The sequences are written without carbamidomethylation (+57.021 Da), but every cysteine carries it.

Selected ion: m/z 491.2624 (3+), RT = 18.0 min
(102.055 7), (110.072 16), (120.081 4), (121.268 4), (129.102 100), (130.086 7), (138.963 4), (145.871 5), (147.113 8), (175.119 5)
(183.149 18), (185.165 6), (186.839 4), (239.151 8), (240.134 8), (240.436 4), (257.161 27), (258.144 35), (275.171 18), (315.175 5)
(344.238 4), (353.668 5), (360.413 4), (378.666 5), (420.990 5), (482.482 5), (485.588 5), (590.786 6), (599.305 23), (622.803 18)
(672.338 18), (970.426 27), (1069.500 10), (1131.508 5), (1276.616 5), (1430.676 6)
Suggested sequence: KVLNCDRPVDQK, probable
PTMs: only the fixed ones | Formula: C61H106N20O20S | Monoisotopic mass: 1470.7613 Da | Error: +2.8 ppm | Explained intensity: 61% | Bond coverage: 5 of 11 | Protein: Fumarate hydratase (TGGT1_267330, S7VVH4) | Organism: Toxoplasma gondii | Precursor neutral mass: 1470.765 Da | Residues whose order the peaks leave open: N4-D10
Interpreted peaks:
(102.055 7) "none", (110.072 16) "none", (120.081 4) "none", (121.268 4) "none", (129.102 100) "y1-H2O", (130.086 7) "y1-NH3", (138.963 4) "none", (145.871 5) "none", (147.113 8) "y1", (175.119 5) "none"
(183.149 18) "none", (185.165 6) "none", (186.839 4) "none", (239.151 8) "none", (240.134 8) "none", (240.436 4) "none", (257.161 27) "y2-H2O", (258.144 35) "y2-NH3", (275.171 18) "y2", (315.175 5) "none"
(344.238 4) "none", (353.668 5) "none", (360.413 4) "none", (378.666 5) "none", (420.990 5) "none", (482.482 5) "none", (485.588 5) "precursor-NH3^3+", (590.786 6) "b10-NH3^2+", (599.305 23) "b10^2+", (622.803 18) "y10^2+"
(672.338 18) "y11^2+", (970.426 27) "none", (1069.500 10) "none", (1131.508 5) "y9", (1276.616 5) "none", (1430.676 6) "none"

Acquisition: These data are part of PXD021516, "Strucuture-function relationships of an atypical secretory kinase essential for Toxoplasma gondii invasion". The sample was prepared from Toxoplasma gondii GT1. Cleavage enzyme: trypsin. Note that the instrument was Q Exactive Plus.